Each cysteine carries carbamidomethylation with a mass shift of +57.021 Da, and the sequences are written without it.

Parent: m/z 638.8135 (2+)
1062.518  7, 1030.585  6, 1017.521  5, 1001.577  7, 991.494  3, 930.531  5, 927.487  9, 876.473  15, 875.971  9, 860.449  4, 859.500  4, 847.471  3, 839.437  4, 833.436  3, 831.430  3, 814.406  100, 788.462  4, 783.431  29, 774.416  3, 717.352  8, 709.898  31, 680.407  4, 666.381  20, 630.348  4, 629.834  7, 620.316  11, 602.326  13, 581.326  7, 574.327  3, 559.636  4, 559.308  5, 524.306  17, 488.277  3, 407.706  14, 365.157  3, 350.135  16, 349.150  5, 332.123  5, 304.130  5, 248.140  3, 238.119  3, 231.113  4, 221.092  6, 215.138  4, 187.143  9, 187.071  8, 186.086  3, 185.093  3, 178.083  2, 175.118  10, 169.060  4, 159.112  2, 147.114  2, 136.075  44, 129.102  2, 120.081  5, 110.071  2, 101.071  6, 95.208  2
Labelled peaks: 175.118: y1, 488.277: y4, 602.326: y5, 717.352: y6, 814.406: y7, 407.706: y7 2+, 927.487: y8, 187.071: b2, 350.135: b3, 169.060: b2-H2O, 332.123: b3-H2O, 186.086: int NA, 221.092: int GY, 136.075: Imm-Y
Assignment: EGYLPDNALER (almost certain)
Mass error: +2.3 ppm
Share of listed intensity explained: 46%
Bond coverage: 7 of 10
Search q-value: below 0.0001
Protein's organism: Toxoplasma gondii
Order not shown by the fragments: E1-G2, A8-E10

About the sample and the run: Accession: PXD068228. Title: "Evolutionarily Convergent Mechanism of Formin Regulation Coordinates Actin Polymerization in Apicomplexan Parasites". The sample was taken from Toxoplasma gondii ME49. Experimental condition: strain: ME49; extract: in-gel tryptic digest. The digesting enzyme was trypsin. For these measurements the instrument was Orbitrap Eclipse.